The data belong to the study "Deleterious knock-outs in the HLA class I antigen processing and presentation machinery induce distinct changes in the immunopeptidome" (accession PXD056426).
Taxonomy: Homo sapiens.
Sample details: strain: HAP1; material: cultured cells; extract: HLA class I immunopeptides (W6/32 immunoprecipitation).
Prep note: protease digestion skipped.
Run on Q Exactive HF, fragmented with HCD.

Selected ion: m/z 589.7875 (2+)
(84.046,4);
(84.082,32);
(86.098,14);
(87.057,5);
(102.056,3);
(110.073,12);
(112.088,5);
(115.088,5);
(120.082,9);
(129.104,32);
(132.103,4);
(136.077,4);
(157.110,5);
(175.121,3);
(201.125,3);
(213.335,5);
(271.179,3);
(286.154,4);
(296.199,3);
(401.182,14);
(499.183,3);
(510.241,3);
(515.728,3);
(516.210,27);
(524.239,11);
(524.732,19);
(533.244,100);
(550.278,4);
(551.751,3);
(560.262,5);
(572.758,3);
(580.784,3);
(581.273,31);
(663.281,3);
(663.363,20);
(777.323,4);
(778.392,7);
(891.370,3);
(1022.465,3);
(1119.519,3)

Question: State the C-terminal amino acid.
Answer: Leucine or isoleucine (L/I)

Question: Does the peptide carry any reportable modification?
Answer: No, none.

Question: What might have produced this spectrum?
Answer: {"REDDFNNRL": "99%"}

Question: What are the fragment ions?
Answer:
m/z 132.10: y1+
m/z 663.36: y5+
m/z 778.39: y6+
m/z 1022.47: y8+
m/z 286.15: b2+
m/z 401.18: b3+
m/z 516.21: b4+
m/z 663.28: b5+
m/z 777.32: b6+
m/z 891.37: b7+
m/z 524.24: b8++
m/z 271.18: y2-NH3+
m/z 499.18: b4-NH3+
m/z 515.73: b8-NH3++
m/z 580.78: p-H2O++
m/z 581.27: p-NH3++
m/z 84.05: immonium E-H2O
m/z 86.10: immonium L/I
m/z 87.06: immonium N
m/z 102.06: immonium E
m/z 112.09: immonium R-NH3
m/z 120.08: immonium F

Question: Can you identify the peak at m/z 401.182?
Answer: The peak at m/z 401.182 is the ion b3+, which here means the first 3 residues (RED), charge 1+.

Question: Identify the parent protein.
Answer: Mitochondrial disaggregase (CLPB, Q9H078), residues 250 to 258.